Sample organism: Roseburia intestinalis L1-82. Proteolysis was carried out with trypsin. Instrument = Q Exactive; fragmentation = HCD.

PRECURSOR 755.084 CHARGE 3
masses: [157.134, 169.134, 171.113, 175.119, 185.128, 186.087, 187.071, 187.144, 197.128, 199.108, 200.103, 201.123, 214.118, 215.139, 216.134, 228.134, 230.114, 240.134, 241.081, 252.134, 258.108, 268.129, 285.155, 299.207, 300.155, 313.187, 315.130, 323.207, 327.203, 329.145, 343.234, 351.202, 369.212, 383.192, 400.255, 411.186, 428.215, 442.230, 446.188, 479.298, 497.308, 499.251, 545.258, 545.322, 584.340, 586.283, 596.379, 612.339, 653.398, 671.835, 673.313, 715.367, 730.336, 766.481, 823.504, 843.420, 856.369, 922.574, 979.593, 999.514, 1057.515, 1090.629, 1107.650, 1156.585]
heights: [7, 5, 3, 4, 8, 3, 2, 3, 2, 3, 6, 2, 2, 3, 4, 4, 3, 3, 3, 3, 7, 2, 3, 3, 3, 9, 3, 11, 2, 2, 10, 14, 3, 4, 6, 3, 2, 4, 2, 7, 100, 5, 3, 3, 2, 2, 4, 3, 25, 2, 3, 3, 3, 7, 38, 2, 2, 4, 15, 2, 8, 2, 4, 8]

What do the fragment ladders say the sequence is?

At charge 3+, a precursor m/z of 755.084 gives a neutral mass of 2262.230 Da.

We read the y series from the C-terminus, starting from water plus a proton (19.018):
y? 343.234: +324.216 = a gap of unknown composition
y? 400.255: +57.021 = G
y? 497.308: +97.053 = P
y? 596.379: +99.071 = V
y? 653.398: +57.019 = G
y? 766.481: +113.083 = L/I
y? 823.504: +57.023 = G
y? 922.574: +99.070 = V
y? 979.593: +57.019 = G
y? 1107.650: +128.057 = Q
The whole peptide (MH+) lies 1155.59 above the last y ion, matching a gap of unknown composition

Take a proton (1.007) as the start and read the b series from the N-terminus:
b2 185.128: +184.121 = a gap, perhaps A + L/I
b3 313.187: +128.059 = Q
b4 442.230: +129.043 = E
b5 499.251: +57.021 = G
b6 612.339: +113.088 = L/I
b? 1057.515: +445.176 = a gap of unknown composition
b? 1156.585: +99.070 = V

These steps get as far as {184.121}QEGL{445.176}VQGVGLGVPG{324.216}, leaving the gaps open. Read L as L or I.

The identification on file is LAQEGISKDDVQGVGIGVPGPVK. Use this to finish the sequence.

- LA: calculated 184.121, observed 184.121
- SKDD: calculated 445.181, observed 445.176
- PVK: calculated 324.216, observed 324.216
The whole peptide comes to 2262.222 Da, against 2262.230 measured.

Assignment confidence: 0.99
Labelled peaks: 343.234 = y3, 400.255 = y4, 497.308 = y5, 596.379 = y6, 653.398 = y7, 327.203 = y7 2+, 766.481 = y8, 823.504 = y9, 922.574 = y10, 979.593 = y11, 1107.650 = y12, 185.128 = b2, 313.187 = b3, 442.230 = b4, 499.251 = b5, 612.339 = b6, 1057.515 = b10, 1156.585 = b11, 1090.629 = y12-NH3, 157.134 = a2, 584.340 = a6, 169.134 = int(VP-CO), 171.113 = int(GI), 186.087 = int(QG), 187.071 = int(EG), 197.128 = int(VP), 200.103 = int(AQ), 201.123 = int(IS), 214.118 = int(GVG), 216.134 = int(SK), 228.134 = int(VQ), 230.114 = int(QE-CO), 252.134 = int(PGP), 258.108 = int(QE), 285.155 = int(VQG), 300.155 = int(EGI), 315.130 = int(QEG), 329.145 = int(AQE), 351.202 = int(VPGP), 428.215 = int(QEGI), 446.188 = int(SKDD)